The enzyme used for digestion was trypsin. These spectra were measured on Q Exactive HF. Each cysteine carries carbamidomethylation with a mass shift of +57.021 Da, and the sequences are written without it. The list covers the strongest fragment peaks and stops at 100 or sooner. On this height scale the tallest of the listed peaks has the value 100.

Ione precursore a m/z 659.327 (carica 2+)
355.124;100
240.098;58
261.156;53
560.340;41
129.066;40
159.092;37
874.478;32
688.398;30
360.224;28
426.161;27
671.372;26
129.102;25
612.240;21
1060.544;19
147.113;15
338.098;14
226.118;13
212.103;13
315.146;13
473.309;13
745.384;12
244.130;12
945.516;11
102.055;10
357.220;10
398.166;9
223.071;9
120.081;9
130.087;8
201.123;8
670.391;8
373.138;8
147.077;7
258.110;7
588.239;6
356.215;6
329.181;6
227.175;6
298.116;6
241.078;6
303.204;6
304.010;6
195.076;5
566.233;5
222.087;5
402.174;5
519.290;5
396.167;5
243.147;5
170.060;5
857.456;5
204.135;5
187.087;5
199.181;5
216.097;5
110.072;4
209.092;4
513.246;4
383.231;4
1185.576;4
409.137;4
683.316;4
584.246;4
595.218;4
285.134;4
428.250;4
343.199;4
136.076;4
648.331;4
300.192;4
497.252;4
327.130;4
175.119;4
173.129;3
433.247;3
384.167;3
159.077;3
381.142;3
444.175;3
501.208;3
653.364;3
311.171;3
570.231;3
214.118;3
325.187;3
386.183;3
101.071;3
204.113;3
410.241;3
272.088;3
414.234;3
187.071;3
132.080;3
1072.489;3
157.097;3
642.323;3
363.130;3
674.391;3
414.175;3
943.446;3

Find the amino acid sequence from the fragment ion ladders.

The precursor is at m/z 659.327, its charge is 2+, and its neutral mass is 1316.639 Da.

y series read C-terminus first; origin at water plus a proton (19.018):
y1 147.113: +128.095 = K
y2 261.156: +114.043 = N
y3 360.224: +99.068 = V
y4 473.309: +113.085 = L/I
y5 560.340: +87.031 = S
y6 688.398: +128.058 = Q
y7 874.478: +186.080 = W
y8 945.516: +71.038 = A
y9 1060.544: +115.028 = possibly D
What remains between the final y ion and the whole peptide (MH+)? 257.10 = possibly A + W, or C(+57.02) + P, or E + Q

b series, N-terminal end first, starting from the mass of a proton (1.007):
b2 258.110: +257.103 = possibly A + W, or C(+57.02) + P, or E + Q
b3 373.138: +115.028 = possibly D
b4 444.175: +71.037 = A

Result: <257.103><115.028>AWQSLVNK, incomplete where a mass is shown. I and L are not distinguished.

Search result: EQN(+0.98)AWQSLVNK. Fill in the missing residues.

257.103 = EQ (calculated 257.101)
115.028 = N(+0.98) (calculated 115.027)
The peptide's calculated mass is 1316.636 Da.

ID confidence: 99%
Assigned peaks: 147.113 y1, 261.156 y2, 360.224 y3, 473.309 y4, 560.340 y5, 688.398 y6, 874.478 y7, 945.516 y8, 1060.544 y9, 258.110 b2, 373.138 b3, 444.175 b4, 129.102 y1-H2O, 130.087 y1-NH3, 243.147 y2-H2O, 244.130 y2-NH3, 343.199 y3-NH3, 670.391 y6-H2O, 671.372 y6-NH3, 857.456 y7-NH3, 240.098 b2-H2O, 355.124 b3-H2O, 426.161 b4-H2O, 612.240 b5-H2O, 102.055 a1, 159.077 int N(+0.98)A-CO, 173.129 int SL-CO, 187.071 int N(+0.98)A, 201.123 int SL, 214.118 int VN, 216.097 int QS, 300.192 int SLV, 311.171 int QSL-H2O, 315.146 int WQ, 329.181 int QSL, 384.167 int WQS-H2O, 386.183 int AWQ, 402.174 int WQS, 414.234 int SLVN, 428.250 int QSLV, 501.208 int QN(+0.98)AW, 101.071 imm. Q, 159.092 imm. W